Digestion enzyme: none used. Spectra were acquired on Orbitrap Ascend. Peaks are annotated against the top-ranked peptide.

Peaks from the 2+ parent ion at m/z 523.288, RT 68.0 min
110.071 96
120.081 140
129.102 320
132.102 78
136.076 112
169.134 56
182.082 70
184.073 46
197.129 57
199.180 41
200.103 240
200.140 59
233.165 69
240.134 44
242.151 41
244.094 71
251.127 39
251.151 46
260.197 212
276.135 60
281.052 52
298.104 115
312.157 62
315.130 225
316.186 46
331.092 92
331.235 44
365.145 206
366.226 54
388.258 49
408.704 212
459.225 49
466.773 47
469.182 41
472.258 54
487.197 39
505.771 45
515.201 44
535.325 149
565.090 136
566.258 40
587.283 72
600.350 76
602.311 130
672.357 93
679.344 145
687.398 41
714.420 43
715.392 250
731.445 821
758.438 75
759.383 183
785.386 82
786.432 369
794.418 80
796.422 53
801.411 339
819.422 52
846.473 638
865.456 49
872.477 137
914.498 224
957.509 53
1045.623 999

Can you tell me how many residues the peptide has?
9 residues.

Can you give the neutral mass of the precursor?
With 1.00728 as the proton mass, (m/z − 1.00728) × 2 = 1044.561 Da.

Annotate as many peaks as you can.
y1 = 132.102, y2 = 260.197, y3 = 388.258, y4 = 535.325, y6 = 731.445, y6++ = 366.226, y7 = 846.473, b2 = 200.103, b3 = 315.130, y6-NH3 = 714.420, y8-NH3 = 957.509, b3-NH3 = 298.104, int(DPV) = 312.157, int(DPVF) = 459.225, int(PVFQ) = 472.258, int(PVFQK) = 600.350, Imm-F = 120.081

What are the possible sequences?
  AQDPVFQKL [0.99]

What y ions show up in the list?
y1, y2, y3, y4, y6 and y7.

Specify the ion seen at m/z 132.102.
m/z 132.102 is y1: the last residue (L), charge 1+.

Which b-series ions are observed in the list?
b2 and b3.

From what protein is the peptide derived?
Transformation/transcription domain-associated protein (TRRAP, Q9Y4A5), residues 3408 to 3416.